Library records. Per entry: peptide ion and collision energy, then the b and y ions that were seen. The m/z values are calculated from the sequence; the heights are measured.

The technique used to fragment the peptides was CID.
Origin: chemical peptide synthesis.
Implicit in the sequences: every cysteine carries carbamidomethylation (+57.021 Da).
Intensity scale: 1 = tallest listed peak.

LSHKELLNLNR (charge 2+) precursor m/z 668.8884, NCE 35
201.123 ... 0.01 (b2), 289.162 ... 0.03 (y2), 298.164 ... 0.01 (b5++), 315.190 ... 0.01 (y5++)
338.182 ... 0.10 (b3), 402.246 ... 0.05 (y3), 411.248 ... 0.01 (b7++), 436.253 ... 0.01 (y7++)
466.277 ... 0.12 (b4), 468.269 ... 0.01 (b8++), 500.301 ... 0.12 (y8++), 516.289 ... 0.22 (y4)
524.811 ... 0.01 (b9++), 568.830 ... 1.00 (y9++), 595.320 ... 0.12 (b5), 612.346 ... 0.22 (y10++)
629.373 ... 0.23 (y5), 708.404 ... 0.11 (b6), 742.457 ... 0.27 (y6), 821.488 ... 0.13 (b7)
871.500 ... 0.76 (y7), 935.531 ... 0.04 (b8), 999.595 ... 0.36 (y8), 1048.615 ... 0.04 (b9)
1136.653 ... 0.01 (y9), 1162.658 ... 0.04 (b10), 1223.686 ... 0.01 (y10)

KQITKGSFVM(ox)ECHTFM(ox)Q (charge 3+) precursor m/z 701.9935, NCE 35
257.161 ... 0.02 (b2), 294.112 ... 0.08 (y2), 300.197 ... 0.01 (b5++), 340.147 ... 0.01 (y5++)
370.245 ... 0.02 (b3), 372.224 ... 0.01 (b7++), 420.162 ... 0.01 (y6++), 441.180 ... 0.04 (y3)
471.293 ... 0.02 (b4), 484.684 ... 0.01 (y7++), 495.293 ... 0.03 (b9++), 542.228 ... 0.05 (y4)
558.201 ... 0.04 (y8++), 568.810 ... 0.05 (b10++), 599.388 ... 0.03 (b5), 607.736 ... 0.01 (y9++)
633.332 ... 0.12 (b11++), 656.409 ... 0.03 (b6), 679.287 ... 0.10 (y5), 681.270 ... 1.00 (y10++)
713.347 ... 0.01 (b12++), 743.441 ... 0.01 (b7), 753.297 ... 0.03 (y12++), 781.876 ... 0.18 (b13++)
832.400 ... 0.13 (b14++), 839.317 ... 0.07 (y6), 867.868 ... 0.02 (y14++), 890.509 ... 0.02 (b8)
905.934 ... 0.37 (b15++), 924.410 ... 0.38 (y15++), 968.360 ... 0.05 (y7), 979.452 ... 0.99 (b16++)
988.439 ... 0.54 (y16++), 989.578 ... 0.23 (b9), 1115.396 ... 0.05 (y8), 1136.613 ... 0.01 (b10)
1214.464 ... 0.01 (y9), 1265.656 ... 0.01 (b11), 1425.687 ... 0.01 (b12), 1505.586 ... 0.01 (y12)
1562.745 ... 0.01 (b13), 1734.728 ... 0.01 (y14)

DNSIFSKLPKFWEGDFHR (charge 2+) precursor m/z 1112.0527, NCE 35
312.178 ... 0.01 (y2), 317.109 ... 0.01 (b3), 430.193 ... 0.01 (b4), 459.246 ... 0.15 (y3)
574.273 ... 0.01 (y4), 577.262 ... 0.02 (b5), 611.294 ... 0.01 (y9++), 631.295 ... 0.11 (y5)
639.348 ... 0.01 (b11++), 659.820 ... 0.02 (y10++), 664.294 ... 0.01 (b6), 716.362 ... 0.01 (y11++)
732.388 ... 0.01 (b12++), 760.337 ... 0.04 (y6), 780.410 ... 0.02 (y12++), 792.389 ... 0.03 (b7)
823.926 ... 0.02 (y13++), 825.420 ... 0.01 (b14++), 882.933 ... 0.01 (b15++), 897.460 ... 0.10 (y14++)
905.473 ... 0.26 (b8), 946.417 ... 0.12 (y7), 954.002 ... 0.02 (y15++), 956.467 ... 0.01 (b16++)
997.518 ... 0.06 (y16++), 1002.525 ... 0.01 (b9), 1024.997 ... 0.02 (b17++), 1054.539 ... 0.53 (y17++)
1093.485 ... 0.10 (y8), 1130.620 ... 0.01 (b10), 1221.580 ... 0.04 (y9), 1277.689 ... 0.03 (b11)
1318.633 ... 1.00 (y10), 1431.717 ... 0.28 (y11), 1463.768 ... 0.02 (b12), 1559.812 ... 0.05 (y12)
1592.811 ... 0.04 (b13), 1646.844 ... 0.05 (y13), 1649.832 ... 0.02 (b14), 1764.859 ... 0.07 (b15)
1793.912 ... 0.03 (y14), 1906.996 ... 0.01 (y15), 1911.928 ... 0.01 (b16), 1994.028 ... 0.01 (y16)

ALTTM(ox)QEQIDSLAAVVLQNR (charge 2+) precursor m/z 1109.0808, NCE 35
387.224 ... 0.01 (b4), 417.220 ... 0.10 (y3), 530.305 ... 0.50 (y4), 534.259 ... 0.01 (b5)
593.333 ... 0.01 (y11++), 629.373 ... 1.00 (y5), 662.318 ... 0.02 (b6), 713.904 ... 0.01 (y13++)
728.441 ... 0.36 (y6), 778.426 ... 0.01 (y14++), 791.360 ... 0.03 (b7), 799.478 ... 0.42 (y7)
842.455 ... 0.01 (y15++), 870.516 ... 0.48 (y8), 915.973 ... 0.04 (y16++), 919.419 ... 0.08 (b8)
966.496 ... 0.04 (y17++), 983.600 ... 0.10 (y9), 1017.020 ... 0.07 (y18++), 1032.503 ... 0.19 (b9)
1070.632 ... 0.19 (y10), 1073.562 ... 0.04 (y19++), 1147.530 ... 0.09 (b10), 1185.659 ... 0.34 (y11)
1234.562 ... 0.05 (b11), 1298.743 ... 0.16 (y12), 1347.646 ... 0.11 (b12), 1418.683 ... 0.14 (b13)
1426.801 ... 0.15 (y13), 1489.720 ... 0.13 (b14), 1555.844 ... 0.07 (y14), 1588.789 ... 0.33 (b15)
1683.902 ... 0.02 (y15), 1687.857 ... 0.21 (b16), 1800.941 ... 0.07 (b17), 1830.938 ... 0.01 (y16)
1929.000 ... 0.02 (b18), 1931.985 ... 0.01 (y17)

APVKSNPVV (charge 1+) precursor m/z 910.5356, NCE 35
268.166 ... 0.03 (b3), 314.207 ... 0.02 (y3), 396.261 ... 0.19 (b4), 428.250 ... 0.03 (y4)
483.293 ... 0.08 (b5), 515.282 ... 0.01 (y5), 597.336 ... 1.00 (b6), 643.377 ... 0.35 (y6)
694.388 ... 0.12 (b7), 742.446 ... 0.09 (y7), 793.457 ... 0.73 (b8), 839.499 ... 0.05 (y8)

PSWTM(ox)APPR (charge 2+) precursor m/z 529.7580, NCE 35
175.119 ... 0.10 (y1), 185.092 ... 0.13 (b2), 272.172 ... 0.11 (y2), 294.152 ... 0.01 (y5++)
344.676 ... 0.02 (y6++), 369.224 ... 1.00 (y3), 371.171 ... 0.12 (b3), 437.716 ... 0.39 (y7++)
440.262 ... 0.58 (y4), 472.219 ... 0.22 (b4), 481.232 ... 0.06 (y8++), 587.297 ... 0.41 (y5)
619.254 ... 0.16 (b5), 688.345 ... 0.66 (y6), 690.292 ... 0.46 (b6), 787.344 ... 0.09 (b7)
874.424 ... 0.75 (y7), 884.397 ... 0.07 (b8), 961.456 ... 0.34 (y8)

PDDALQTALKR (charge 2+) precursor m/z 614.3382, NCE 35
175.119 ... 0.04 (y1), 213.087 ... 0.07 (b2), 303.214 ... 0.08 (y2), 328.114 ... 0.39 (b3)
358.724 ... 0.01 (y6++), 399.151 ... 0.22 (b4), 415.266 ... 0.06 (y7++), 416.298 ... 0.15 (y3)
450.785 ... 0.22 (y8++), 487.335 ... 0.21 (y4), 508.298 ... 1.00 (y9++), 512.235 ... 0.16 (b5)
527.282 ... 0.02 (b10++), 565.812 ... 0.26 (y10++), 588.383 ... 0.60 (y5), 640.294 ... 0.10 (b6)
716.441 ... 0.88 (y6), 741.341 ... 0.03 (b7), 812.378 ... 0.07 (b8), 829.525 ... 0.43 (y7)
900.562 ... 0.26 (y8), 925.463 ... 0.05 (b9), 1015.589 ... 0.20 (y9), 1053.557 ... 0.08 (b10)
1130.616 ... 0.08 (y10)

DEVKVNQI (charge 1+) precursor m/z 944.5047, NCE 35
344.145 ... 0.20 (b3), 374.203 ... 0.02 (y3), 472.240 ... 0.25 (b4), 473.272 ... 0.04 (y4)
571.309 ... 1.00 (b5), 601.367 ... 0.53 (y5), 685.352 ... 0.44 (b6), 700.435 ... 0.64 (y6)
813.410 ... 0.59 (b7), 829.478 ... 0.26 (y7)

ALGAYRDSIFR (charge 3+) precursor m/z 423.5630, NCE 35
175.119 ... 0.01 (y1), 185.128 ... 0.07 (b2), 218.139 ... 0.01 (y3++), 242.150 ... 0.01 (b3)
261.655 ... 0.01 (y4++), 313.187 ... 0.01 (b4), 316.679 ... 0.01 (b6++), 319.169 ... 0.01 (y5++)
322.187 ... 0.01 (y2), 374.193 ... 0.01 (b7++), 397.219 ... 0.01 (y6++), 417.709 ... 0.01 (b8++)
435.271 ... 0.01 (y3), 474.251 ... 0.01 (b9++), 476.250 ... 0.01 (b5), 478.751 ... 0.04 (y7++)
514.270 ... 0.01 (y8++), 522.303 ... 0.01 (y4), 542.780 ... 1.00 (y9++), 599.322 ... 0.02 (y10++)
632.352 ... 0.01 (b6), 637.330 ... 0.01 (y5), 747.378 ... 0.01 (b7), 834.410 ... 0.01 (b8)

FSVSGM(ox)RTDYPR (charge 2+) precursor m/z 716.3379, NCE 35
235.108 ... 0.01 (b2), 272.172 ... 0.04 (y2), 334.176 ... 0.01 (b3), 391.187 ... 0.01 (b7++)
404.209 ... 0.01 (y6++), 421.208 ... 0.01 (b4), 435.235 ... 1.00 (y3), 441.711 ... 0.01 (b8++)
477.727 ... 0.01 (y7++), 478.230 ... 0.01 (b5), 499.224 ... 0.01 (b9++), 506.237 ... 0.01 (y8++)
549.753 ... 0.01 (y9++), 550.262 ... 0.03 (y4), 580.756 ... 0.01 (b10++), 599.288 ... 0.01 (y10++)
629.282 ... 0.01 (b11++), 642.804 ... 0.02 (y11++), 651.310 ... 0.02 (y5), 781.366 ... 0.01 (b7)
807.411 ... 0.01 (y6), 882.414 ... 0.01 (b8), 954.446 ... 0.01 (y7), 997.441 ... 0.80 (b9)
1011.468 ... 0.01 (y8), 1098.500 ... 0.01 (y9), 1160.504 ... 0.06 (b10), 1197.568 ... 0.01 (y10)
1257.557 ... 0.01 (b11), 1284.600 ... 0.01 (y11)

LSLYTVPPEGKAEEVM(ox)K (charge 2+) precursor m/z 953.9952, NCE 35
294.148 ... 0.01 (y2), 314.207 ... 0.01 (b3), 393.217 ... 0.01 (y3), 477.271 ... 0.01 (b4)
522.259 ... 0.01 (y4), 567.279 ... 0.01 (y10++), 578.318 ... 0.01 (b5), 593.329 ... 0.01 (b11++)
615.805 ... 0.06 (y11++), 651.302 ... 0.01 (y5), 665.340 ... 0.01 (y12++), 677.387 ... 0.05 (b6)
693.369 ... 0.01 (b13++), 715.863 ... 0.01 (y13++), 722.339 ... 0.01 (y6), 774.440 ... 0.01 (b7)
797.395 ... 0.03 (y14++), 807.425 ... 0.01 (b15++), 850.434 ... 0.01 (y7), 853.937 ... 0.02 (y15++)
871.492 ... 0.01 (b8), 880.942 ... 0.01 (b16++), 897.453 ... 0.01 (y16++), 907.455 ... 0.03 (y8)
1000.535 ... 0.01 (b9), 1036.498 ... 0.01 (y9), 1057.556 ... 0.01 (b10), 1133.551 ... 0.02 (y10)
1185.651 ... 0.01 (b11), 1230.604 ... 1.00 (y11), 1256.688 ... 0.01 (b12), 1329.672 ... 0.04 (y12)
1385.731 ... 0.02 (b13), 1430.720 ... 0.03 (y13), 1514.774 ... 0.02 (b14), 1593.783 ... 0.01 (y14)
1613.842 ... 0.01 (b15), 1706.867 ... 0.01 (y15), 1760.878 ... 0.01 (b16), 1793.899 ... 0.01 (y16)

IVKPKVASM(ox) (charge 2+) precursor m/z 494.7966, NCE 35
166.053 ... 0.04 (y1), 213.160 ... 0.08 (b2), 253.085 ... 0.04 (y2), 276.147 ... 0.01 (y5++)
324.122 ... 0.02 (y3), 333.239 ... 0.01 (b6++), 341.255 ... 0.02 (b3), 388.720 ... 0.71 (y7++)
412.274 ... 0.02 (b8++), 423.191 ... 0.02 (y4), 438.255 ... 0.08 (y8++), 438.307 ... 0.08 (b4)
551.286 ... 0.02 (y5), 566.402 ... 0.01 (b5), 648.339 ... 1.00 (y6), 665.471 ... 0.02 (b6)
736.508 ... 0.03 (b7), 776.433 ... 0.28 (y7), 823.540 ... 0.04 (b8), 875.502 ... 0.01 (y8)

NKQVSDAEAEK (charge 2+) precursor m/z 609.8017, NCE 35
243.145 ... 0.27 (b2), 276.155 ... 0.01 (y2), 347.193 ... 0.11 (y3), 371.204 ... 0.22 (b3)
372.188 ... 0.05 (b7++), 375.169 ... 0.03 (y7++), 424.703 ... 0.01 (y8++), 470.272 ... 0.22 (b4)
476.235 ... 0.02 (y4), 488.733 ... 0.03 (y9++), 547.272 ... 0.28 (y5), 552.780 ... 0.31 (y10++)
662.299 ... 0.10 (y6), 672.331 ... 0.20 (b6), 743.368 ... 0.05 (b7), 749.331 ... 0.65 (y7)
848.400 ... 0.91 (y8), 872.411 ... 0.11 (b8), 943.448 ... 0.06 (b9), 976.458 ... 1.00 (y9)
1072.491 ... 0.23 (b10)